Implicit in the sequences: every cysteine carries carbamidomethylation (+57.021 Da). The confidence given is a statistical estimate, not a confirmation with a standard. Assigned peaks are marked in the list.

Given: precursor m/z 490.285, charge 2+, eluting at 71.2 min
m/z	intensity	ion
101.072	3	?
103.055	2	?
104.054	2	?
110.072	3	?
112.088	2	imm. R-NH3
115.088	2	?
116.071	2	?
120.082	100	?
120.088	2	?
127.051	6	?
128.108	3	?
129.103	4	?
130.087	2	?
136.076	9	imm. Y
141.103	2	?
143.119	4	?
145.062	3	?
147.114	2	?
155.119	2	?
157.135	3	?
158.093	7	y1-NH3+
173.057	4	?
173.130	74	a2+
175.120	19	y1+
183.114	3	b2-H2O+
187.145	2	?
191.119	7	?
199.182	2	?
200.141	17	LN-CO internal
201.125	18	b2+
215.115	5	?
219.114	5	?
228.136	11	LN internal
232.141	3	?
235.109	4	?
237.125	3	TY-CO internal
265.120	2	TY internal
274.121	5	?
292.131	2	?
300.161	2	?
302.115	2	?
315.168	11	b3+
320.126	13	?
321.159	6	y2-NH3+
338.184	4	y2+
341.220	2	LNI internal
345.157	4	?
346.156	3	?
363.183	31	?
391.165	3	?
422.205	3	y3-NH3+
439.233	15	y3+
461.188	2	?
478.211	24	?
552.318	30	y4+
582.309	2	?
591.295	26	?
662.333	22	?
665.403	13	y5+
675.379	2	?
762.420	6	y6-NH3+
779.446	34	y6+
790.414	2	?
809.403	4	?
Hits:
1) SLNIITYR - confident, 99%
Mods: none
Molecular formula: C44H74N12O13
Monoisotopic mass: 978.5498 Da
Share of listed intensity explained: 47%
Bonds covered: 6 of 7
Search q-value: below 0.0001
Protein's organism: Candida albicans
Measured neutral mass: 978.555 Da
Order taken from the database: S1-L2
Probable co-eluting peptide: GDFAIDMGR (2+), giving b2+ 173.057, y2+ 232.141, b3+ 320.126, y3+ 363.183, b4+ 391.165, y4+ 478.211, y5+ 591.295, y6+ 662.333, y7+ 809.403

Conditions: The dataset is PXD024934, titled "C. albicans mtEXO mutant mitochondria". Species sampled: Candida albicans. The sample: material: isolated mitochondria; extract: FASP trypsin digest. The digesting enzyme was trypsin. Tandem mass spectra were obtained on LTQ Orbitrap Elite by means of HCD fragmentation.